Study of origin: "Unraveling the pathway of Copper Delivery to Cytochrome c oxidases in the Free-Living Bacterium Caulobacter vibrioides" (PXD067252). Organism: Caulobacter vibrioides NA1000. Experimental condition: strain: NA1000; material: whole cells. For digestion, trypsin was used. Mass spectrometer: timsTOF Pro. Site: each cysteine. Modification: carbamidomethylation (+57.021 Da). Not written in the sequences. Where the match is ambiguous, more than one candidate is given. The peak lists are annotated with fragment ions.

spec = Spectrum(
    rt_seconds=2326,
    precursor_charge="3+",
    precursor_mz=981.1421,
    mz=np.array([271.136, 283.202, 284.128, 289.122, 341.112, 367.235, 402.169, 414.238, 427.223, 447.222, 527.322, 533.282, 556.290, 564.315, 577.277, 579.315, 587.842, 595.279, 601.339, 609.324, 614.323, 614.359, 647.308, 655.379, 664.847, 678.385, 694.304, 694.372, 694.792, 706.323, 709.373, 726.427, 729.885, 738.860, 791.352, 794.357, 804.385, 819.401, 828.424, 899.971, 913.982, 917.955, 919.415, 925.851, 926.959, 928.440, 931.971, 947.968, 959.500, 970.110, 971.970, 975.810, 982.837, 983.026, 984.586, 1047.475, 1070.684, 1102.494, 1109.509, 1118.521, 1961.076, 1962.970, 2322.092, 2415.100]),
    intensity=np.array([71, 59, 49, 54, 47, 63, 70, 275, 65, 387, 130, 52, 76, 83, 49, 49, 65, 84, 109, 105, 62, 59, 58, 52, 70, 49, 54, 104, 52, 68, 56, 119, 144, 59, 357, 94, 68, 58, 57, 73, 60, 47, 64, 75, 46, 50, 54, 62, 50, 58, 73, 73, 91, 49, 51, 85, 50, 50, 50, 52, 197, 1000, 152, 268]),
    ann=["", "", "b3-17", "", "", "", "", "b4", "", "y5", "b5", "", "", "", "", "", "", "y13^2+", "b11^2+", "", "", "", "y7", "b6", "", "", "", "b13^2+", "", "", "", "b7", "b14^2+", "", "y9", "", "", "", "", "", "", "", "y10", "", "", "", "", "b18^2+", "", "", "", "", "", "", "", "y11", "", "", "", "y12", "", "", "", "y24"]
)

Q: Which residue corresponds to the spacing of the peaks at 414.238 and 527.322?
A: The distance between the peaks is 113.084, which fits the residue mass of leucine or isoleucine (L/I), 113.084.

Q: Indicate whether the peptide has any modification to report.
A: Yes, list oxidation on M9.

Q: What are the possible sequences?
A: TQALIQASM[Oxidation]KLGEAMYAAQQGSAEGGDAK, 99%

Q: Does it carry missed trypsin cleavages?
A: Total missed: 1 (after K10).

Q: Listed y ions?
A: y5, y7, y9, y10, y11, y12, y13 and y24.